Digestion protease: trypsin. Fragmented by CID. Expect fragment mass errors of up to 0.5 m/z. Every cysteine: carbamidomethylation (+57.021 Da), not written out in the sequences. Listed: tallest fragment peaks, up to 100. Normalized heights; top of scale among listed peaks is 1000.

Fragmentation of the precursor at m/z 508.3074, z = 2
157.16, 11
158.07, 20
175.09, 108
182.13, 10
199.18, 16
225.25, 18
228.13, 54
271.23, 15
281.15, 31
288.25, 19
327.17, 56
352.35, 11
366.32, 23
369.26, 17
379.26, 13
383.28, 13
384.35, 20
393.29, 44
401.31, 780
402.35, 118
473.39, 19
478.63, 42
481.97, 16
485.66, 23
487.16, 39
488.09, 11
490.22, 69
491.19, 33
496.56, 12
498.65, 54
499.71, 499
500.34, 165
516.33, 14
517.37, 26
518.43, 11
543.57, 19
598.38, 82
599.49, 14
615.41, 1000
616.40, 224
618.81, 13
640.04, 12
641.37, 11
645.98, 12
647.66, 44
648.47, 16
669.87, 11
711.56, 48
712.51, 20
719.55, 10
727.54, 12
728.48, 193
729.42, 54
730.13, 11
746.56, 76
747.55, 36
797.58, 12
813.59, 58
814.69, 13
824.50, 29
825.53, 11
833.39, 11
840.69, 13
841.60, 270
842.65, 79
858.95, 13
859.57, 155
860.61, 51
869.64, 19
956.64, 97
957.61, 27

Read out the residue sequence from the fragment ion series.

The 2+ precursor at m/z 508.3074 corresponds to a neutral mass of 1014.600 Da.

Starting from water plus a proton (19.018), the y series reads from the C-terminus:
y1 175.09: +156.07 = R
y3 401.31: +226.22 = perhaps E + P, or L/I + L/I (order unknown)
y ion 746.56: +345.25 = residues left unassigned
y ion 859.57: +113.01 = L/I
Last y ion to whole peptide (MH+): 156.04 = R

b series, read from the N-terminus, starting from a proton (1.007):
b ion 500.34: +499.33 = residues left unassigned
b ion 615.41: +115.07 = D
b ion 728.48: +113.07 = L/I
b ion 841.60: +113.12 = L/I
Beyond the last b ion, up to the whole peptide (MH+, less water): 156.00 = R

b 500.34 plus y 746.56 differs from the neutral mass plus two protons by 230.29 = perhaps D + D, or E + T, or M + V (order unknown)

From these steps alone: RL[230.29]DLLR. Each L may be isoleucine.

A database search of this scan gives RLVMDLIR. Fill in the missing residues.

230.29 Da is VM, whose residues add up to 230.109.
Whole peptide: calculated 1014.601 Da, measured 1014.600.

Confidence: very strong
Marked peaks:
* 158.07 = y1-NH3
* 175.09 = y1
* 384.35 = y3-NH3
* 401.31 = y3
* 402.35 = y3 isotope
* 499.71 = prec-H2O++
* 500.34 = b4
* 598.38 = b5-NH3
* 599.49 = b5-NH3 isotope
* 615.41 = b5
* 616.40 = b5 isotope
* 711.56 = b6-NH3
* 712.51 = b6-NH3 isotope
* 728.48 = b6
* 746.56 = y6
* 747.55 = y6 isotope
* 813.59 = a7
* 824.50 = b7-NH3
* 825.53 = b7-NH3 isotope
* 841.60 = b7
* 842.65 = b7 isotope
* 859.57 = y7
* 860.61 = y7 isotope